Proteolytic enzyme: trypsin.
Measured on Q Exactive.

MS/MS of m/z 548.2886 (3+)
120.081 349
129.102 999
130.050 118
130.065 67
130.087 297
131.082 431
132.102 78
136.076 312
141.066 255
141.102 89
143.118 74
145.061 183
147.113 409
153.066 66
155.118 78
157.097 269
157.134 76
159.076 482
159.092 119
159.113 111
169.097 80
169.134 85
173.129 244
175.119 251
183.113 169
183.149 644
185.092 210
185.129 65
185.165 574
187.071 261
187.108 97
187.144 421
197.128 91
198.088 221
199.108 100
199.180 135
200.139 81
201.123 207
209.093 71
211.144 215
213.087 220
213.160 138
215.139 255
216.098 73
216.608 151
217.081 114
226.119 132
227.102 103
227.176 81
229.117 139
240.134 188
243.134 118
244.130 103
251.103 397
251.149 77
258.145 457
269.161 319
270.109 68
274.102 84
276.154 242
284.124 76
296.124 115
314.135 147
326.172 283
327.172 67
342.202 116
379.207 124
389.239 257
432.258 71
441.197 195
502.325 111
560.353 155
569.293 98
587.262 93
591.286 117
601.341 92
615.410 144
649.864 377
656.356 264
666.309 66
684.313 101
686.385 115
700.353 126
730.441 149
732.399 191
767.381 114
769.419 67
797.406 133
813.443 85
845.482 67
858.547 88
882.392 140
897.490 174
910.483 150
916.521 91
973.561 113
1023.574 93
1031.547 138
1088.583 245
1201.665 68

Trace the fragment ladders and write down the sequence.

Neutral mass 1641.844 Da (precursor m/z 548.2886, 3+).

y-ion series, C-terminus onward, starting at 19.018 (water plus a proton):
y1 147.113: +128.095 = K
y2 276.154: +129.041 = E
y3 389.239: +113.085 = L/I
y4 502.325: +113.086 = L/I
y5 615.410: +113.085 = L/I
y6 730.441: +115.031 = D
y8 973.561: +243.120 = maybe D + K, or G + W, or R + S; order not shown
y9 1088.583: +115.022 = D
y10 1201.665: +113.082 = L/I
From the end of the y ladder to the whole peptide (MH+): 441.19 = unidentified residues

b ladder (N-terminus first), start = proton (1.007):
b2 159.076: +158.069 = maybe A + S, or G + T; order not shown
b3 216.098: +57.022 = G

b 216.098 plus y 1201.665 differs from the neutral mass plus two protons by 226.10 = maybe E + P; order not shown

These singly charged ions give only part of the sequence: {158.069}G{226.10}LD{243.120}DLLLEK. L is written for L/I.

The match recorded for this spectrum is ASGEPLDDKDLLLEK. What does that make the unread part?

158.069 Da is AS, whose residues add up to 158.069.
226.10 Da is EP, whose residues add up to 226.095.
243.120 Da is DK, whose residues add up to 243.122.
Calculated mass 1641.846 Da; observed 1641.844 Da.

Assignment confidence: 99%
Annotation: 129.102 [y1-H2O]; 130.087 [y1-NH3]; 131.082 [a2]; 141.066 [b2-H2O]; 147.113 [y1]; 159.076 [b2]; 198.088 [b3-H2O]; 216.098 [b3]; 258.145 [y2-H2O]; 274.102 [internal-SGE]; 276.154 [y2]; 284.124 [internal-GEP]; 326.172 [internal-PLD]; 342.202 [internal-DLL]; 389.239 [y3]; 441.197 [internal-PLDD]; 502.325 [y4]; 569.293 [internal-PLDDK]; 601.341 [y10(2+)]; 615.410 [y5]; 649.864 [y11(2+)]; 730.441 [y6]; 973.561 [y8]; 1088.583 [y9]; 1201.665 [y10]